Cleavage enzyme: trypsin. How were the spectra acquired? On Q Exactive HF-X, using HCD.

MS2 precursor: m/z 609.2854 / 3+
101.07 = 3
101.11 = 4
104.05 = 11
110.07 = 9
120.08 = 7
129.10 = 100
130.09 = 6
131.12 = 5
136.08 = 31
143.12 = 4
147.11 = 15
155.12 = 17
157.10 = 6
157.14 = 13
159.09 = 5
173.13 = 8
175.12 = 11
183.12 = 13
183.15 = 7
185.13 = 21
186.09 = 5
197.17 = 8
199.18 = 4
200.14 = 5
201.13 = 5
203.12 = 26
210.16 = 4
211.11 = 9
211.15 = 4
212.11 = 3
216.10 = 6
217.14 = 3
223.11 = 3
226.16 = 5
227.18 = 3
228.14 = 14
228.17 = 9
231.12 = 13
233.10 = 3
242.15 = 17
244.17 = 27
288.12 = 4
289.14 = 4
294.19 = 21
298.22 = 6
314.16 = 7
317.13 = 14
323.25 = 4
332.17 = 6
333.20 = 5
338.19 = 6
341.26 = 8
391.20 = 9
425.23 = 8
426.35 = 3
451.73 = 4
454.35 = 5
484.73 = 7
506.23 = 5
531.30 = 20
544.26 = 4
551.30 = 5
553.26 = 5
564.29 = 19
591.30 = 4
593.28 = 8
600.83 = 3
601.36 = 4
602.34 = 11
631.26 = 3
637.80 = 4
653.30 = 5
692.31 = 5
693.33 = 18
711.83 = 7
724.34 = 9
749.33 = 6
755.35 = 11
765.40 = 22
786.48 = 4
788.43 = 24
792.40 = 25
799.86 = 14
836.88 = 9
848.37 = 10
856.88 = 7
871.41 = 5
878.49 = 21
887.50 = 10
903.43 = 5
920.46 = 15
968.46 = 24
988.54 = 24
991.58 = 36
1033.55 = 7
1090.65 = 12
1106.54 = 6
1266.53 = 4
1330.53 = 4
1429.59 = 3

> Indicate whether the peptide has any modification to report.
No reportable modification.

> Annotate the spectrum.
y1 175.12 | y3 391.20 | y4 506.23 | y5 653.30 | y6 724.34 | y7 871.41 | y8 968.46 | y8^2+ 484.73 | y9^2+ 553.26 | y11^2+ 692.31 | y12^2+ 749.33 | y13^2+ 799.86 | y14^2+ 856.88 | b2 228.14 | y9-H2O^2+ 544.26 | y14-NH3^2+ 848.37 | b2-NH3 211.11 | a2 200.14 | imm(H) 110.07 | imm(F) 120.08 | imm(Y) 136.08

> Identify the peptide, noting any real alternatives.
LNTNYDHPFAFDTDR (almost certain)
Apparently also in the isolation window: KVILYAPTWK (2+), giving y1 147.11 | b2 228.17 | y2 333.20 | b3 341.26 | b4 454.35 | y4 531.30 | y5 602.34 | y6 765.40 | y7 878.49 | y8 991.58 | y9 1090.65